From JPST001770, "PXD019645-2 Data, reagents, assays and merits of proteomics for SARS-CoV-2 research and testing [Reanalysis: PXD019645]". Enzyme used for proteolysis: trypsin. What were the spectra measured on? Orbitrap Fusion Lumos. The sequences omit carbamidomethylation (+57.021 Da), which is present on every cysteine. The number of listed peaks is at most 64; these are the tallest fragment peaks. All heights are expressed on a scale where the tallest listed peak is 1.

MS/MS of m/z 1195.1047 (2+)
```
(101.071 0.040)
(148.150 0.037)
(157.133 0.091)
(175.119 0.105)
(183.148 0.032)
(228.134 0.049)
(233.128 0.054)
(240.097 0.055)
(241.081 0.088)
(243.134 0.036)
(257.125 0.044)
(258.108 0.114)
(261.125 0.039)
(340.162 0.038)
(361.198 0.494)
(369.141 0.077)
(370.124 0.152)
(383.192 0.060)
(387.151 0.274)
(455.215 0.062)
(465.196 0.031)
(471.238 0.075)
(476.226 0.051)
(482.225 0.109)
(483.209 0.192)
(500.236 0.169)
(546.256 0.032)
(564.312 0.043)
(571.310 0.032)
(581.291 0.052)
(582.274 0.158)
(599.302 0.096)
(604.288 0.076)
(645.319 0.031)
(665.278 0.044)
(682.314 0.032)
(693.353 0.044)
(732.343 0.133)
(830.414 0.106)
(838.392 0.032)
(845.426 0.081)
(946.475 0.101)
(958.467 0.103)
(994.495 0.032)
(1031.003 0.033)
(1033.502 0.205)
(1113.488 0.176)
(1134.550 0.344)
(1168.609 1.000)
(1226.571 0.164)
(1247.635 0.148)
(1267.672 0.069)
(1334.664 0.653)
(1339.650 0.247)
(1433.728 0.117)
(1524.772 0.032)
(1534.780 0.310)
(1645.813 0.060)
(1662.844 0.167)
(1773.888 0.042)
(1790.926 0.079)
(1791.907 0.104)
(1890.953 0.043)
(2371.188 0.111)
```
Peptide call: QEELVQQTVSLTSTLQQDWR (0.99)
Modifications: none | Molecular formula: C102H165N29O37 | Mass error: +1.1 ppm | Order not fixed by the main ion series: Q1-E2
Interpreted peaks: y11 = 1334.664; y2 = 361.198; y9 = 1134.550; y13 = 1534.780; b3 = 387.151; y8 = 1033.502; b4-NH3 = 483.209; b4 = 500.236; y14 = 1662.844; b5-NH3 = 582.274; b3-NH3 = 370.124; y10 = 1247.635; y5 = 732.343; y12 = 1433.728; b2 = 258.108; b4-H2O = 482.225; y1 = 175.119; y7 = 946.475; b5 = 599.302; b2-NH3 = 241.081; y6 = 845.426; b3-H2O = 369.141; y4 = 604.288; y14-NH3 = 1645.813; b2-H2O = 240.097; b5-H2O = 581.291; y3 = 476.226; VQ internal = 228.134; QQ internal = 257.125; y15-NH3 = 1773.888; a1 = 101.071; EL internal = 243.134; a5 = 571.310; b7-NH3 = 838.392